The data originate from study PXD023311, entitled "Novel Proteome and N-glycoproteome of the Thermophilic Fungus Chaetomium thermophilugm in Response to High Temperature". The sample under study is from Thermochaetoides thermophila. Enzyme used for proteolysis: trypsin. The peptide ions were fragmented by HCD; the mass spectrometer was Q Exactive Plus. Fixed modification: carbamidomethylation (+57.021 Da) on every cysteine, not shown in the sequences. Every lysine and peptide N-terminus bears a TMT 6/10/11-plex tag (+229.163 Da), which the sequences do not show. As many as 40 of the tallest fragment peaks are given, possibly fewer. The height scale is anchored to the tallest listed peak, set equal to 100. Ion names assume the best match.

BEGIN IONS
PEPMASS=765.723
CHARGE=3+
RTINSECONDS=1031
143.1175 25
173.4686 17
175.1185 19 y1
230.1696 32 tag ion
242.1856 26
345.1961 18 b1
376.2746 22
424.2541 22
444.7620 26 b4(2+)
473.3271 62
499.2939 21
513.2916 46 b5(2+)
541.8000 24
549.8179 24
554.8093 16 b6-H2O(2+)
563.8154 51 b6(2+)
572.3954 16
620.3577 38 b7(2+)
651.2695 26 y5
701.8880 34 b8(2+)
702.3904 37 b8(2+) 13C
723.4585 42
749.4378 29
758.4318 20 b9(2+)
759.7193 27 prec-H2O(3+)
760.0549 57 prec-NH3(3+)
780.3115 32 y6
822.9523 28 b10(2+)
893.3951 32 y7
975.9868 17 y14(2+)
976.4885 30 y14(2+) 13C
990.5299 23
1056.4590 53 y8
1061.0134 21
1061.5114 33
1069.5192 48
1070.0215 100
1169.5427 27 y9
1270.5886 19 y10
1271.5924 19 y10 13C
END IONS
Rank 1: DGKEHTIYIEMACNR - 99%
Modified residues: only the fixed ones
Molecular formula: C92[13C]8H161N25[15N]2O30S2
Monoisotopic mass: 2294.1553 Da
Matched intensity: 56%
Backbone bonds with an ion: 9 of 14
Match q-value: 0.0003
Taxon: Chaetomium thermophilum
Observed mass: 2294.147 Da
Residues whose order the peaks leave open: G2-E4, M11-N14